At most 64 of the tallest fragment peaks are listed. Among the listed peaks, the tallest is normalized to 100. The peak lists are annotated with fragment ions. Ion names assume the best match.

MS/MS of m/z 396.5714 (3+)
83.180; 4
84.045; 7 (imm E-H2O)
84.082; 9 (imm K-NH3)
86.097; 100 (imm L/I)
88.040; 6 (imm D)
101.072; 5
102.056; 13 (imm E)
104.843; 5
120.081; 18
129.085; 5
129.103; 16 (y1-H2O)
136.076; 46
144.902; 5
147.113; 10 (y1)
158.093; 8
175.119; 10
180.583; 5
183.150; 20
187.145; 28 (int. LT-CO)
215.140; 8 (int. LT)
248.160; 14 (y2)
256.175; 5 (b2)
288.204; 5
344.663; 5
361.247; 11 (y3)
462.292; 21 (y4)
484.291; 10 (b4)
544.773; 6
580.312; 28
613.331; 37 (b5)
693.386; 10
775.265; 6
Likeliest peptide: RVLDELTLTK
Probability correct: 99%
Other contenders: nothing close
Molecular formula: C52H94N14O17
Monoisotopic mass: 1186.6921 Da
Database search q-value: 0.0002
From protein: Keratin, type I cytoskeletal 10 (KRT10, P13645)
Location: 257-266
Protein's organism: Homo sapiens
Observed mass: 1186.692 Da
Order not fixed by the main ion series: R1-V2, L3-D4

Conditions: Species of origin: Pseudomonas aeruginosa BWHPSA046. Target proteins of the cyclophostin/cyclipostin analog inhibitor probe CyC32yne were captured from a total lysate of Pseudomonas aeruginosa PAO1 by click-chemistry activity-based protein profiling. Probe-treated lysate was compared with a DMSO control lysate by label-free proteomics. The protease here was trypsin. The instrument in this experiment was Q Exactive Plus. Fragment peaks have been charge-reduced to 1+ wherever their charge could be determined.